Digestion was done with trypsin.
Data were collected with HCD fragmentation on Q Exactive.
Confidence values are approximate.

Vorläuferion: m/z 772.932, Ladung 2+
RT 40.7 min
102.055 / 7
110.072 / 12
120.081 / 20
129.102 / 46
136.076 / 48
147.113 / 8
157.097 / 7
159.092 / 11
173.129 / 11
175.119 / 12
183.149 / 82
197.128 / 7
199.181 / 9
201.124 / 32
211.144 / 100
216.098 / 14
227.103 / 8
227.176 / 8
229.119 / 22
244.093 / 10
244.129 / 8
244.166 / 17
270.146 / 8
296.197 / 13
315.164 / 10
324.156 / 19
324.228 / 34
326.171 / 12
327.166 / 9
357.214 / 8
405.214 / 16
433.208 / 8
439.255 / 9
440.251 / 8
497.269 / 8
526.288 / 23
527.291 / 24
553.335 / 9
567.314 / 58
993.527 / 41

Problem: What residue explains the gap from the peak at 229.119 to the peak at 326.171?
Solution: Gap: 97.052 | Match: proline (P) | Residue mass: 97.053

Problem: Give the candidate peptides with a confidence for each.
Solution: VEPLLPSELPPEPK
P(correct): 0.99

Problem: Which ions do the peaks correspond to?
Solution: y5 567.314, y1-H2O 129.102, y9 993.527, PLL internal 324.228, a2 201.124, b2 229.119, PPE internal 324.156, y2 244.166, b3 326.171, b4 439.255, y1 147.113, y9^2 497.269, immonium E 102.055